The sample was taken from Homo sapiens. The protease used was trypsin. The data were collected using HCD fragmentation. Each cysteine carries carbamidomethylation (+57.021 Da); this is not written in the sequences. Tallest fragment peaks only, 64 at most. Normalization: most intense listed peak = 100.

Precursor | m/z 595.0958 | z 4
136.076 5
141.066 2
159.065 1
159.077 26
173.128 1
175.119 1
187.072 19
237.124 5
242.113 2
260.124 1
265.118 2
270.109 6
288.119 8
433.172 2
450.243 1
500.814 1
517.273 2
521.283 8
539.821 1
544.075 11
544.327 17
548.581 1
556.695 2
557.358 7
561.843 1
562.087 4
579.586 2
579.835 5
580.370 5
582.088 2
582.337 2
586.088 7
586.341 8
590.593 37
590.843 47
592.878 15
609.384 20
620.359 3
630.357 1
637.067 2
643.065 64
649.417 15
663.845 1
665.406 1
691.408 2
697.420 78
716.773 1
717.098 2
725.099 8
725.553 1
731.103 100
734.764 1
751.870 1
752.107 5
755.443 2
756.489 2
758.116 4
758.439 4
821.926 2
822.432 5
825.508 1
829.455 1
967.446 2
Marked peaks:
175.119	y1
500.814	y9 2+
557.358	y10 2+
592.878	y11 2+
649.417	y12 2+
756.489	y14 2+
556.695	y15 3+
580.370	y16 3+
609.384	y17 3+
643.065	y18 3+
697.420	y19 3+
731.103	y20 3+
548.581	y20 4+
187.072	b2
288.119	b3
967.446	b9
270.109	b3-H2O
433.172	b4-H2O
159.077	a2
260.124	a3
590.593	p-H2O 4+
590.843	p-NH3 4+
237.124	internal TY-CO
265.118	internal TY
136.076	Imm-Y
Call: DATYTSARTLLAILRLSTALAR
Match probability: 99%
Theoretical neutral mass: 2376.3489 Da
Error: +2.2 ppm
Intensity explained: 79%
Cleavages seen: 13 of 21
From protein: DNA replication licensing factor MCM7 (MCM7, P33993)
Taxon: Homo sapiens
Observed mass: 2376.354 Da
Residues whose order the peaks leave open: D1-A2, L14-A21